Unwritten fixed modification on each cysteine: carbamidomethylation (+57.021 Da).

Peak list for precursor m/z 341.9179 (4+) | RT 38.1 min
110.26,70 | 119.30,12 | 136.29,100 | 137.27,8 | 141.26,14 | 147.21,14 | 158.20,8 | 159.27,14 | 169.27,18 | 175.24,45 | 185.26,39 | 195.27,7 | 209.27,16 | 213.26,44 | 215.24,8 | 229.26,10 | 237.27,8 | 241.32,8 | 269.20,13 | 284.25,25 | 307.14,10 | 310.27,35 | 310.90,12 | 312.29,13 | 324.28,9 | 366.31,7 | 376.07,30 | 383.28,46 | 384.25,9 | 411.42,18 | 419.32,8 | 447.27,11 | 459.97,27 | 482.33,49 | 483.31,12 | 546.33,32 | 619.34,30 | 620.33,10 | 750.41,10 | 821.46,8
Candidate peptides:
* YPDAPAMHVAHR (confidence 0.99)
Modified residues: none
Chemical formula: C60H89N19O16S
Monoisotopic mass: 1363.6455 Da
Matched intensity: 64%
Identified fragments:
ion	m/z
y1	175.24
y2	312.29
y3	383.28
y4	482.33
y5	619.34
y5²⁺	310.27
y6	750.41
y7	821.46
y7²⁺	411.42
y8²⁺	459.97
y8³⁺	307.14
b4	447.27
y1-NH3	158.20
y3-NH3	366.31
a4	419.32
y6²⁺ or b3	376.07
imm. H	110.26
imm. Y	136.29
y3+i	384.25
y4+i	483.31
y5+i	620.33

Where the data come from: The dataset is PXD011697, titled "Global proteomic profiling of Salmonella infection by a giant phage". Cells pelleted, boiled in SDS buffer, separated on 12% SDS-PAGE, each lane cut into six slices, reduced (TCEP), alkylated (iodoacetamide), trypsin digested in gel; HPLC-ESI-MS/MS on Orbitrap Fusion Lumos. Conditions of this sample: organism: Salmonella enterica serovar Typhimurium; material: cells; medium: M9CA medium with glucose. The digestion used trypsin. The measurements were made on Orbitrap Fusion Lumos. Low-resolution MS/MS; allow 0.5 m/z on fragment masses.